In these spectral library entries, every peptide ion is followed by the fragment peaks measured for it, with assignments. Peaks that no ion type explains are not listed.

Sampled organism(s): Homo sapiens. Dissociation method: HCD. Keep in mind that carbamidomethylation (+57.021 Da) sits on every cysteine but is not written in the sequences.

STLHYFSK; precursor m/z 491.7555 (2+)
110.072 29 imm(H)
120.081 31 imm(F)
129.103 59 y1-H2O
130.087 36 y1-NH3
136.076 100 imm(Y)
147.113 42 y1
161.092 5 a2
171.077 6 b2-H2O
189.087 25 b2
216.137 6 y2-H2O
234.145 17 y2
251.151 10 LH internal
273.134 7 HY-CO internal
301.131 30 HY internal
341.173 14 y5++
397.717 12 y6++
439.231 14 b4
544.279 34 y4
602.297 8 b5
663.327 9 y5-H2O
681.341 45 y5
749.366 10 b6
794.421 17 y6
Confidence: 0.99

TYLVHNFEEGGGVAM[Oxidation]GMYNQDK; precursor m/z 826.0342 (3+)
120.081 17 imm(F)
129.102 100 y1-H2O
130.086 28 y1-NH3
136.076 50 imm(Y)
147.113 79 y1
237.123 69 a2
262.140 15 y2
265.118 34 b2
372.188 14 y3-H2O
373.172 16 y3-NH3
378.202 24 b3
504.240 33 y4
614.329 15 b5
667.305 41 y5
728.378 26 b6
855.367 96 y7
938.406 23 y8-CH4SO
1002.406 22 y8
1004.480 23 b8
1009.438 37 y9-CH4SO
1073.432 28 y9
1133.527 19 b9
1304.590 58 b12
Confidence: 0.95

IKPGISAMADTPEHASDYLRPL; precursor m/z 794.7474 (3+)
110.072 4 imm(H)
136.076 10 imm(Y)
229.155 4 y2
242.187 16 b2
268.166 7 PGI internal
355.198 2 PGIS internal
426.237 3 PGISA internal
536.286 8 y9++
557.276 5 PGISAM internal
649.334 9 y11++
661.410 8 y5
699.855 14 y12++
714.352 42 y20+++
757.048 7 y21+++
757.383 12 y21+++ isotope
792.890 7 y14++
858.408 4 y15++
863.465 11 y7
893.933 9 y16++
934.503 11 y8
937.445 24 y17++
984.511 5 b10
1022.507 8 y19++
1062.017 7 y20-H2O++
1071.026 70 y20++
1071.526 100 y20++ isotope
1297.652 13 y11
1513.738 4 y13
1584.757 2 y14
Confidence: 0.99

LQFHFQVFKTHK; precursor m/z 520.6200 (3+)
110.072 44 imm(H)
120.082 34 imm(F)
129.103 37 y1-H2O
130.087 13 y1-NH3
147.114 13 y1
225.125 23 b2-NH3
239.116 25 TH internal
242.151 30 b2
257.144 23 FH-CO internal
266.163 28 y2-H2O
276.136 15 QF internal
276.172 7 FK internal
284.174 14 y2
285.136 100 FH internal
367.212 18 y3-H2O
375.203 11 FQV internal
385.222 21 y3
413.197 11 QFH internal
432.206 23 FHF internal
495.308 8 y4-H2O
522.277 7 FQVF internal
526.280 6 b4
560.262 11 QFHF internal
577.321 8 y9-H2O++
586.327 14 y9++
642.370 12 y5-H2O
650.849 9 y10-H2O++
651.355 10 y10-H2O++ isotope
659.861 11 y10++
660.383 26 y5
714.885 7 y11-H2O++
715.384 13 y11-NH3++
741.438 9 y6-H2O
759.456 15 y6
801.410 8 b6
870.484 14 y7-NH3
887.513 7 y7
1016.575 11 y8-H2O
1034.584 33 y8
Confidence: 0.90

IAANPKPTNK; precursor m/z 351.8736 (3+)
129.103 100 y1-H2O
130.087 46 y1-NH3
147.113 41 y1
157.134 28 a2
185.129 16 b2
244.130 6 y2-NH3
257.125 15 AAN internal
261.157 7 y2
340.199 6 NPK internal
342.706 8 y6++
362.203 6 y3
399.727 10 y7++
435.247 10 y8++
441.245 12 y4-H2O
442.230 8 y4-NH3
459.257 73 y4
470.765 19 y9++
538.300 8 PKPTN internal
587.353 14 y5
666.395 10 y6-H2O
667.379 7 y6-NH3
684.405 83 y6
781.424 6 y7-NH3
798.449 15 y7
Confidence: 0.99

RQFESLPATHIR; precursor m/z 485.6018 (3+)
110.072 20 imm(H)
120.082 15 imm(F)
141.103 19 PA-CO internal
157.109 6 y1-H2O
158.094 3 y1-NH3
169.098 17 PA internal
175.120 32 y1
201.124 3 SL internal
239.115 4 TH internal
251.150 4 HI internal
271.176 4 y2-NH3
285.167 4 b2
288.205 21 y2
338.700 5 y6-H2O++
347.705 19 y6++
407.206 4 PATH internal
425.263 12 y3
432.237 7 b3
526.313 38 y4
561.282 20 b4
597.350 45 y5
620.319 14 a5
630.302 43 b5-H2O
648.315 66 b5
676.393 6 y6-H2O
677.376 4 y6-NH3
694.403 100 y6
733.401 45 a6
761.402 33 b6
Confidence: 0.99